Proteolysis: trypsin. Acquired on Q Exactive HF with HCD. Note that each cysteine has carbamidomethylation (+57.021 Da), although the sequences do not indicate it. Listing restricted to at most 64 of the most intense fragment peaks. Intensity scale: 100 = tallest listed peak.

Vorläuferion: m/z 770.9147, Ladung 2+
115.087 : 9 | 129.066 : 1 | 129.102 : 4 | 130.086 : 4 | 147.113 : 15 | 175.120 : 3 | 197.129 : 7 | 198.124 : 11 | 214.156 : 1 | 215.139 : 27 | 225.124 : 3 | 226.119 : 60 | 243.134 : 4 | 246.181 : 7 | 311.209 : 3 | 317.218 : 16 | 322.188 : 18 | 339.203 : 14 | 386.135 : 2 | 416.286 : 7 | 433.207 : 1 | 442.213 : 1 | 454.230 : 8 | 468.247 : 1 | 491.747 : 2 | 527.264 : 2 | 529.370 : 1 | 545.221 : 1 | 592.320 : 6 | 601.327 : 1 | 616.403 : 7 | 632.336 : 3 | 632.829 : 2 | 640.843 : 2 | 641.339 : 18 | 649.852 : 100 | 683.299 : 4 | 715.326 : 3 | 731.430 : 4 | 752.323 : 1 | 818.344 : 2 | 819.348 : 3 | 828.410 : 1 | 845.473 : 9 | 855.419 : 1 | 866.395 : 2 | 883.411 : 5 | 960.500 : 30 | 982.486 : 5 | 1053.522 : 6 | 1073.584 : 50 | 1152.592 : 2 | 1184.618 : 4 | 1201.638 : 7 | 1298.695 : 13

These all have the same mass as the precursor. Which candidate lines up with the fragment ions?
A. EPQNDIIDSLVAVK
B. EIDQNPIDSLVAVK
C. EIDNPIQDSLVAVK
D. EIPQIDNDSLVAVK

Select D (EIPQIDNDSLVAVK). A count of matched b and y ions gives 7 for A, 10 for B, 10 for C and 16 for D.

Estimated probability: 99%
Fragment ions: 129.102 y1-H2O, 130.086 y1-NH3, 147.113 y1, 198.124 PQ-CO internal, 215.139 a2, 225.124 b2-H2O, 226.119 PQ internal, 243.134 b2, 246.181 y2, 317.218 y3, 339.203 IPQ internal, 416.286 y4, 454.230 PQID internal, 468.247 b4, 529.370 y5, 592.320 y11-H2O²⁺, 601.327 y11²⁺, 616.403 y6, 640.843 y12-H2O²⁺, 641.339 y12-NH3²⁺, 649.852 y12²⁺, 683.299 PQIDND internal, 731.430 y7, 845.473 y8, 960.500 y9, 1073.584 y10, 1184.618 y11-NH3, 1201.638 y11, 1298.695 y12